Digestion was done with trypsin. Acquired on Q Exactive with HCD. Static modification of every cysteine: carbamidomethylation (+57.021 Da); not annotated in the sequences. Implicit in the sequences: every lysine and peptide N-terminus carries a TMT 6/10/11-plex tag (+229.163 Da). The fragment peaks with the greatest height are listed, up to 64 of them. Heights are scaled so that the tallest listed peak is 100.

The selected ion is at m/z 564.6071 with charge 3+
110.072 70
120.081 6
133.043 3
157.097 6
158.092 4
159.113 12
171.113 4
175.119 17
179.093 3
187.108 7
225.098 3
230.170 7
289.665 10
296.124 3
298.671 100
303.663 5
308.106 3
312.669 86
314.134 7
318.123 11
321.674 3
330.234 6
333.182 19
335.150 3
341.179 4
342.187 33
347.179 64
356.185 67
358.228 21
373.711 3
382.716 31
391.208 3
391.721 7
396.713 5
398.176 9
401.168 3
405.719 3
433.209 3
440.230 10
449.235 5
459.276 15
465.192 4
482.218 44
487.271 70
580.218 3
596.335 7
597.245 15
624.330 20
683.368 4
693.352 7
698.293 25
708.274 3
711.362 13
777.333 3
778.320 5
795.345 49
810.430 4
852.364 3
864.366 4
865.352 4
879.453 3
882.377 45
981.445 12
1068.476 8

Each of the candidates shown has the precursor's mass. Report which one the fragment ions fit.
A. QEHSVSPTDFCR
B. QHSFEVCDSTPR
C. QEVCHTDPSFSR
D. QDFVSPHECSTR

A (QEHSVSPTDFCR).

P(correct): 0.99
Assignments: 175.119 y1, 335.150 y2, 482.218 y3, 597.245 y4, 698.293 y5, 795.345 y6, 398.176 y6²⁺, 882.377 y7, 981.445 y8, 1068.476 y9, 358.228 b1, 487.271 b2, 624.330 b3, 312.669 b3²⁺, 711.362 b4, 356.185 b4²⁺, 810.430 b5, 405.719 b5²⁺, 449.235 b6²⁺, 158.092 y1-NH3, 318.123 y2-NH3, 465.192 y3-NH3, 580.218 y4-NH3, 777.333 y6-H2O, 778.320 y6-NH3, 864.366 y7-H2O, 865.352 y7-NH3, 303.663 b3-H2O²⁺, 693.352 b4-H2O, 347.179 b4-H2O²⁺, 396.713 b5-H2O²⁺, 879.453 b6-H2O, 440.230 b6-H2O²⁺, 330.234 a1, 459.276 a2, 596.335 a3, 683.368 a4, 159.113 internal SV-CO, 187.108 internal SV, 225.098 internal HS, 296.124 internal PTD-H2O, 308.106 internal FC, 314.134 internal PTD, 401.168 internal SPTD, 110.072 H immonium, 120.081 F immonium, 133.043 C(cam) immonium, 230.170 tag ion